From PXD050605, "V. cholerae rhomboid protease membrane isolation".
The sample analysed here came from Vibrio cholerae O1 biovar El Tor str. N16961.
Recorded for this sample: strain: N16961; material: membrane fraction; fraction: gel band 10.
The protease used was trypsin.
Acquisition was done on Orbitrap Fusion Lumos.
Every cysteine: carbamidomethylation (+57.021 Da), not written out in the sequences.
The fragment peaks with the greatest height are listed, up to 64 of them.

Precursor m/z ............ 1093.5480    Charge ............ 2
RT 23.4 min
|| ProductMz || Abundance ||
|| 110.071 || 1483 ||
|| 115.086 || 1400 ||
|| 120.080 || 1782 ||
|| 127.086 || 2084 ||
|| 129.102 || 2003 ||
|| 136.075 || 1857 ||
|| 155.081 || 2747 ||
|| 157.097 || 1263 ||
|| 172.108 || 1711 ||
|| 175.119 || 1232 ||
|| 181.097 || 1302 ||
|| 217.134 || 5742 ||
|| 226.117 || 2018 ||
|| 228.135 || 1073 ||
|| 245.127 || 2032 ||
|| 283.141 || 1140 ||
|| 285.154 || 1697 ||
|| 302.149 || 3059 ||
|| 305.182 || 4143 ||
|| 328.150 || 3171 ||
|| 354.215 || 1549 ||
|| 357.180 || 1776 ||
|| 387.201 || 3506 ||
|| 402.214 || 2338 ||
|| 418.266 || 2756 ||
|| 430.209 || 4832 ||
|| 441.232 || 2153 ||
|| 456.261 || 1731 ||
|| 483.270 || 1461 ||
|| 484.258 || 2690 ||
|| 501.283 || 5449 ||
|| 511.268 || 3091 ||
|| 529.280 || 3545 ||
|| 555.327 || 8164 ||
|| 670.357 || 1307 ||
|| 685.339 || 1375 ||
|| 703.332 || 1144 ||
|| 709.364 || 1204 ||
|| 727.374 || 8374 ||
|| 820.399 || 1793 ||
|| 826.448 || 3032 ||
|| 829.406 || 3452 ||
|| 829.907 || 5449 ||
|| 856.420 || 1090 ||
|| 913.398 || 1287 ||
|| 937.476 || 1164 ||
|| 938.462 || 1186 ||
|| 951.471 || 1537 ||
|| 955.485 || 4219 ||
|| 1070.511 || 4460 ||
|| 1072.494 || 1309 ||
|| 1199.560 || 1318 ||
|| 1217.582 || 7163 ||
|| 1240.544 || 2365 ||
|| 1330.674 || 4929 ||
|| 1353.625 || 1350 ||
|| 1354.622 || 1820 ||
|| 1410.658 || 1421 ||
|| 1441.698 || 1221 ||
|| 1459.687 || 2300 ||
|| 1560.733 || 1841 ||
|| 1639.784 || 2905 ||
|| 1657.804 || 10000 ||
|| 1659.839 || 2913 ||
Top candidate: VGAGPFPTELFDEVGDHLGTK
Estimated probability: 90%
Mods: none | Chemical formula: C99H148N24O32 | Theoretical neutral mass: 2185.0691 Da | Precursor mass error: +5.6 ppm | Matched intensity: 76% | Protein's organism: Vibrio cholerae | Precursor neutral mass: 2185.081 Da | Order not shown by the fragments: V1-G2, P5-F6, G19-K21
Explained peaks: 1657.80 is y15 | 727.37 is b8 | 555.33 is y5 | 1217.58 is y11 | 217.13 is internal-PF-CO | 501.28 is a6 | 829.91 is y15 2+ iso1 | 1330.67 is y12 | 1070.51 is y10 | 955.49 is y9 | 305.18 is y3 | 529.28 is b6 | 829.41 is y15 2+ | 328.15 is internal-PTE | 511.27 is b6-H2O | 302.15 is internal-GPF | 826.45 is y8 | 1639.78 is y15-H2O | 418.27 is y4 | 155.08 is internal-GP | 1459.69 is b14 | 441.23 is internal-PTEL | 127.09 is internal-GP-CO | 245.13 is internal-PF | 226.12 is internal-AGP | 129.10 is a2 | 1560.73 is y14 | 820.40 is y15-H2O 2+ | 120.08 is F immonium | 285.15 is b4 | 951.47 is y17 2+ | 110.07 is H immonium | 1199.56 is y11-H2O | 670.36 is y6 | 157.10 is b2 | 1441.70 is b14-H2O | 709.36 is b8-H2O | 938.46 is y9-NH3 | 937.48 is y9-H2O | 703.33 is internal-PTELFD | 283.14 is internal-GAGP | 856.42 is b9 | 228.14 is b3